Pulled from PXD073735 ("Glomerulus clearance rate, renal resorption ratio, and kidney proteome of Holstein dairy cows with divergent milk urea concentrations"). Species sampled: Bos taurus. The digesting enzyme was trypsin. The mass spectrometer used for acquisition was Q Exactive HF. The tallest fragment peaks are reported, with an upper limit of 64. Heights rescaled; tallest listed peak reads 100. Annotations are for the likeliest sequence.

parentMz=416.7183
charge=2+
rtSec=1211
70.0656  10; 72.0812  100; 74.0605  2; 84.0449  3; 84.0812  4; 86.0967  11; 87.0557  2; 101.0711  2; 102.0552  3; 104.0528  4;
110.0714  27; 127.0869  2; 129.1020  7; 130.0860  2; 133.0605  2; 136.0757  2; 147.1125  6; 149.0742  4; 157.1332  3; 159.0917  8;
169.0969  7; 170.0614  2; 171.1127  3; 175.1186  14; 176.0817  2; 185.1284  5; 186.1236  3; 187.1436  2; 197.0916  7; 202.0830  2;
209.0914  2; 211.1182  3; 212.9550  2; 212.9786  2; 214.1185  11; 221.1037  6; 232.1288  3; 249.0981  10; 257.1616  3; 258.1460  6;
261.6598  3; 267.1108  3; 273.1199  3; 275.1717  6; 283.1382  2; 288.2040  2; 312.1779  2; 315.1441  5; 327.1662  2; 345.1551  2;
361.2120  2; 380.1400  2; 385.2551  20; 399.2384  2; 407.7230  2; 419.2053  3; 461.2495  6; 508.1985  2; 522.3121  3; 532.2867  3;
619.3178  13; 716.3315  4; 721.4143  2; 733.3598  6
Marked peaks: 72.0812 immonium V, 84.0449 immonium Q-17, 84.0812 immonium K-17, 87.0557 immonium N, 101.0711 immonium Q, 129.1020 y1-18, 130.0860 y1-17, 147.1125 y1, 159.0917 immonium W, 186.1236 a2, 197.0916 b2-17, 202.0830 internal NS, 214.1185 b2, 257.1616 y2-18, 258.1460 y2-17, 273.1199 internal NSA, 275.1717 y2, 283.1382 b3-18, 315.1441 internal WQ, 345.1551 internal SAW, 461.2495 y3, 532.2867 y4, 619.3178 y5, 716.3315 y6-17, 733.3598 y6
Proposed sequence: VNSAWQK
Certainty: confident, 99%
Alternative assignments: nothing close
Monoisotopic mass: 831.4239 Da; Bonds covered: 6 of 6; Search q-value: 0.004; Organism: Bos taurus; Precursor neutral mass: 831.422 Da